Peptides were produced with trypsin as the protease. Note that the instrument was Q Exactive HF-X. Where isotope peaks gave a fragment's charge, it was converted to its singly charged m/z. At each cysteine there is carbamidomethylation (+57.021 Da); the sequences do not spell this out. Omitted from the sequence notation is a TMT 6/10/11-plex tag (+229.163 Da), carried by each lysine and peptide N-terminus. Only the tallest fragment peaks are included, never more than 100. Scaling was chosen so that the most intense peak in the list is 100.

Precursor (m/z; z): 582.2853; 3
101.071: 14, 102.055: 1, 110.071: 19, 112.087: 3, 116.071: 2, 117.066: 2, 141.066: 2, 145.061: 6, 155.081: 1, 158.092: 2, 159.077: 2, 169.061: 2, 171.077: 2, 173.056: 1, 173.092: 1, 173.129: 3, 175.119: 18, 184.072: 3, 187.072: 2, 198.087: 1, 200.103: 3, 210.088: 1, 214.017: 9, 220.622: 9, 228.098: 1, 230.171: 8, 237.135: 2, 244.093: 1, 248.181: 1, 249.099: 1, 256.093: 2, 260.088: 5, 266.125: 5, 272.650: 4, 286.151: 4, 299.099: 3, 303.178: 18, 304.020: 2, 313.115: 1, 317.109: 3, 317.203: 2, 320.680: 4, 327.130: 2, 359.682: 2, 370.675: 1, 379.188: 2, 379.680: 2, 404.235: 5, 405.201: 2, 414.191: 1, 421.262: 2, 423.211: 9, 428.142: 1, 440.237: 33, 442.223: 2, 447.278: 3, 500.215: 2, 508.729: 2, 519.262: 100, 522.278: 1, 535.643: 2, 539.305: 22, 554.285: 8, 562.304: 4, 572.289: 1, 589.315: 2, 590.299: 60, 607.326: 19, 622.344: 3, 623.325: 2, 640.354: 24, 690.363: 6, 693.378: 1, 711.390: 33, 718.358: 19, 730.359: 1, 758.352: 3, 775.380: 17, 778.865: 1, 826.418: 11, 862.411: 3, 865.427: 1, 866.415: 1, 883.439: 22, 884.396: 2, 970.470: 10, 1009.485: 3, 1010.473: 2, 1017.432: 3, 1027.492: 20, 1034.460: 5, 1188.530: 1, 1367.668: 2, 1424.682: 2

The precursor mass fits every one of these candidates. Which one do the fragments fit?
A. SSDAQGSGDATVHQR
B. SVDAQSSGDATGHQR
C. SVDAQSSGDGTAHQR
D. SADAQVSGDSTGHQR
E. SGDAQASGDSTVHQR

A, peptide SSDAQGSGDATVHQR. Match counts for b and y ions: 21 for A, 5 for B, 5 for C, 5 for D and 8 for E.

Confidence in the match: 99%
Interpreted peaks: immonium Q at 101.071, immonium H at 110.071, immonium R-NH3 at 112.087, internal GS-CO at 117.066, internal GS at 145.061, internal AT-H2O at 155.081, y1-NH3 at 158.092, internal DA-CO at 159.077, internal GD at 173.056, internal AT at 173.092, y1 at 175.119, internal DA at 187.072, internal AQ at 200.103, y3^2 at 220.622, whole tag at 230.171, internal VH at 237.135, internal GDA at 244.093, internal SGD at 260.088, internal HQ at 266.125, y2-NH3 at 286.151, y2 at 303.178, internal GSGD at 317.109, b1 at 317.203, y5^2 at 320.680, b2 at 404.235, y7-NH3^2 at 405.201, y3-NH3 at 423.211, y3 at 440.237, y8^2 at 442.223, b3 at 519.262, y4-NH3 at 522.278, y4 at 539.305, a4 at 562.304, b4-H2O at 572.289, b4 at 590.299, y5-H2O at 622.344, y5-NH3 at 623.325, y5 at 640.354, a5 at 690.363, y6-H2O at 693.378, y6 at 711.390, b5 at 718.358, b6-NH3 at 758.352, b6 at 775.380, y7 at 826.418, b7 at 862.411, y8-H2O at 865.427, y8-NH3 at 866.415, y8 at 883.439, y9 at 970.470, y10-H2O at 1009.485, y10-NH3 at 1010.473, b9-NH3 at 1017.432, y10 at 1027.492, b9 at 1034.460, b11-H2O at 1188.530